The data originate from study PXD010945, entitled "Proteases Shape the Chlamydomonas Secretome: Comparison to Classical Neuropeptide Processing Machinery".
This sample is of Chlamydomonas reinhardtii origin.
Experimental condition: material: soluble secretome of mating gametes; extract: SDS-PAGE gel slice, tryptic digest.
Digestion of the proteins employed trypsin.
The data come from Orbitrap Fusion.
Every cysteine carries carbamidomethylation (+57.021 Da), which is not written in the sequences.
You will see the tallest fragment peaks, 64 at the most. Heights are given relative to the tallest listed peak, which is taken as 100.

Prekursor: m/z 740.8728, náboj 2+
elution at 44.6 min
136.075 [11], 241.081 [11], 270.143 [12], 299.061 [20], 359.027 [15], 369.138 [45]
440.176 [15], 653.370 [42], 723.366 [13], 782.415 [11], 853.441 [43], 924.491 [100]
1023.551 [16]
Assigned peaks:
y7: 653.37
y8 +E: 782.42
y9 +A: 853.44
y10 +A: 924.49
y11 +V: 1023.55
b2-H2O: 241.08
b3-H2O: 369.14
b4-H2O: 440.18
Leading candidate: EEQAVAAEPAAAAPR [0.90]
Molecular formula: C62H101N19O23
Calculated mass: 1479.7318 Da
Precursor error: -0.5 ppm
Share of listed intensity explained: 80%
Bond coverage: 5 of 14
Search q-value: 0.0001
Observed mass: 1479.731 Da
Stretches of unproven order: E1-A4, P9-R15